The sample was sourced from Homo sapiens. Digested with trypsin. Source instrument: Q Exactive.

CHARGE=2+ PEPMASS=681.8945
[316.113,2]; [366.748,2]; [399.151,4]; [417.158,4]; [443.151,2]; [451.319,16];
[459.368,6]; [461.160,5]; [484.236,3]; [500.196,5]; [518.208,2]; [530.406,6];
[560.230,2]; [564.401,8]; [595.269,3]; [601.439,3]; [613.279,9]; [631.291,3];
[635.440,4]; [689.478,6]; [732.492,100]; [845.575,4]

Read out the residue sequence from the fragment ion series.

Precursor m/z = 681.8945, charge = 2+, neutral mass = 1361.774 Da.

y ladder, read from the C-terminal end, beginning with water plus a proton (19.018):
y1 451.319: +432.301 = K(+304.21)
y2 564.401: +113.082 = L/I
y3 635.440: +71.039 = A
y4 732.492: +97.052 = P
y5 845.575: +113.083 = L/I
Mass difference, last y ion to MH+: 517.21 = an unread stretch

Start at 1.007 (a proton) and follow the b series from the N-terminus:
b(n) 417.158: +416.151 = an unread stretch
b(n) 518.208: +101.050 = T
b(n) 631.291: +113.083 = L/I

Sequence with mass gaps: (416.151 Da)TLPALK[TMTpro]. L = Leu or Ile.

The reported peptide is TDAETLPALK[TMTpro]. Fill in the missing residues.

TDAE accounts for the 416.151 gap (calc. 416.154).
Its calculated mass is 1361.773 Da, and the precursor gives 1361.774.

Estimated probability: 0.99
Peak assignments: y1 at 451.319, y2 at 564.401, y3 at 635.440, y4 at 732.492, y5 at 845.575, b4 at 417.158, b5 at 518.208, b6 at 631.291, b4-H2O at 399.151, b5-H2O at 500.196, b6-H2O at 613.279, internal DAE at 316.113